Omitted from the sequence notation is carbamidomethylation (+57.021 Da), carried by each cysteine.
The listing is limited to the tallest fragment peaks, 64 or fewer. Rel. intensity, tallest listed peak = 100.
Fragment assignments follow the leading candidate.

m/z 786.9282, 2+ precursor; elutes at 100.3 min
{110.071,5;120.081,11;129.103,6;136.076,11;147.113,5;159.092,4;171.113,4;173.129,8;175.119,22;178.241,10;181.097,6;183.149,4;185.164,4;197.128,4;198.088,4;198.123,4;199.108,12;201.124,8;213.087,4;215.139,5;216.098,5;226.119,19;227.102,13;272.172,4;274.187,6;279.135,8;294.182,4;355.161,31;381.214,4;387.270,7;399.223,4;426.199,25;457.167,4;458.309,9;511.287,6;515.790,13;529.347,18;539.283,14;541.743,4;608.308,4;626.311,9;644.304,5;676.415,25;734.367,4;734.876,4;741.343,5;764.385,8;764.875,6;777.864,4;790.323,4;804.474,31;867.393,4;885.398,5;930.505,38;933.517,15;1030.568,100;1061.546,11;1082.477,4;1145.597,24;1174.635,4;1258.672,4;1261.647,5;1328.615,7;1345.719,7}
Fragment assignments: imm(F) (120.081), a2 (171.113), y1 (175.119), b2-H2O (181.097), b2 (199.108), y2 (274.187), b3-H2O (294.182), b4-H2O (381.214), b4 (399.223), y8 (930.505), y9 (1061.546), y10 (1174.635)
Possible identities:
#1 PTLSLMPPEFSVVR, probability 0.99
Modifications: none; Share of listed intensity explained: 18%; Measured neutral mass: 1571.842 Da; Order taken from the database: P1-T2, L3-S4, P7-V12

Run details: The sample comes from Moorella thermoacetica ATCC 39073. Experimental condition: strain: ATCC 39073. Protein cleavage by trypsin. MS instrument: Orbitrap Fusion Lumos | fragmentation: HCD.